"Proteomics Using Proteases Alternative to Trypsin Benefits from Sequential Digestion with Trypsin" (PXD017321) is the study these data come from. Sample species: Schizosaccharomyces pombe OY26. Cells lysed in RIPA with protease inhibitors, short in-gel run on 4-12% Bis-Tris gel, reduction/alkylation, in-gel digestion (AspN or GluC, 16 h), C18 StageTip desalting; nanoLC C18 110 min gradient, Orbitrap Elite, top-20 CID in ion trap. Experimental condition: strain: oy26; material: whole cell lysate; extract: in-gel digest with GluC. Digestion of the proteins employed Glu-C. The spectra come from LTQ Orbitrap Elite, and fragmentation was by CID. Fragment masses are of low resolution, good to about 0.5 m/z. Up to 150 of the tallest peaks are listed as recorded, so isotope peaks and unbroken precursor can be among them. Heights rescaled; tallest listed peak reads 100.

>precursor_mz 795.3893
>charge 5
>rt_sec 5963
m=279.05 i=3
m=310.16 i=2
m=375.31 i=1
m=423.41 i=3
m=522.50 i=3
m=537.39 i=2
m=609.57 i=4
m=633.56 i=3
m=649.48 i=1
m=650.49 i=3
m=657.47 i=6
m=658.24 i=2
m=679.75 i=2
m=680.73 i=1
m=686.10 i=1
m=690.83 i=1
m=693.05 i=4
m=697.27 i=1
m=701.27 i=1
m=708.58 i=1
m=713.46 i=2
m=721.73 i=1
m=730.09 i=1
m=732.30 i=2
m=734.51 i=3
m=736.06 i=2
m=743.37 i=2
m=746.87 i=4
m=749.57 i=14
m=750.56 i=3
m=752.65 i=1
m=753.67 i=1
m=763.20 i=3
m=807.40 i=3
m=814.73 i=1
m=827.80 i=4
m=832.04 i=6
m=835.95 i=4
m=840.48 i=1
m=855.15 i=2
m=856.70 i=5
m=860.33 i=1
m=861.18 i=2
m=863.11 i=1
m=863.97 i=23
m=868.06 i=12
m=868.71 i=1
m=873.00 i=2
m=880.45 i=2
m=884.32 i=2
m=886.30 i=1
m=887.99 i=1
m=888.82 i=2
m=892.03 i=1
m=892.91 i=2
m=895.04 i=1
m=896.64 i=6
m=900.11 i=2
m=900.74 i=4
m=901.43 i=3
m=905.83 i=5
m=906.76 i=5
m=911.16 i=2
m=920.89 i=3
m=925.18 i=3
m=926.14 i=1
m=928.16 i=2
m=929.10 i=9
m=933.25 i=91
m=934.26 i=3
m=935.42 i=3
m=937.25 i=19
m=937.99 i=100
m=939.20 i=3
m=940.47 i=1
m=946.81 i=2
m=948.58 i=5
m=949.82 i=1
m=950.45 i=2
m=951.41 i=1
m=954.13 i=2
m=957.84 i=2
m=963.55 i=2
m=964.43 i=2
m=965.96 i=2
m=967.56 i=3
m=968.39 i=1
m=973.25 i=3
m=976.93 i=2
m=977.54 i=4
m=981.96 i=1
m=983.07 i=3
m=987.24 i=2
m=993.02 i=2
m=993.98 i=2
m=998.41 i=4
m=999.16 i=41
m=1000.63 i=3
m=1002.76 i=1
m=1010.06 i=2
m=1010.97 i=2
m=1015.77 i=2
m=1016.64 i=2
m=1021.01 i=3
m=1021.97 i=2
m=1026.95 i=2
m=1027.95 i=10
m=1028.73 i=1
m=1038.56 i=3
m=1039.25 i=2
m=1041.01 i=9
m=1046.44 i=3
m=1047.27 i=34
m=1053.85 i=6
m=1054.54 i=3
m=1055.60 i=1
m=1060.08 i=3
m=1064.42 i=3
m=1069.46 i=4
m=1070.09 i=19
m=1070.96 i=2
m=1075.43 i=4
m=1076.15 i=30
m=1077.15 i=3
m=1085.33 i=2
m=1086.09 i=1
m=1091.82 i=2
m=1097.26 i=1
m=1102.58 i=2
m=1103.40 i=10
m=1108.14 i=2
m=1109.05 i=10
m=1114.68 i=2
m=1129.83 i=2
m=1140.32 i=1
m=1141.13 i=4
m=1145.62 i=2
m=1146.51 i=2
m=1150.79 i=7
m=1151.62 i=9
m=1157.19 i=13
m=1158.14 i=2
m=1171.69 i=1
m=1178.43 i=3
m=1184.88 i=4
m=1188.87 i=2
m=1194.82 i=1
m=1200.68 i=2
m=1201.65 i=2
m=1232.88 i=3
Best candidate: NLPVILVSGSPNTNDLSSGHLLHHTLGTHDFEYQME
Probability: 90%
Runners-up: nothing close
Modifications: none
Calculated monoisotopic mass: 3971.9112 Da
Intensity explained: 16%
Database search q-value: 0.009
Species: Schizosaccharomyces pombe
Annotation:
mz,ion
279.05,y2
650.49,b6
749.57,b7
750.56,b7 iso1
933.25,b19 2+
1027.95,y27 3+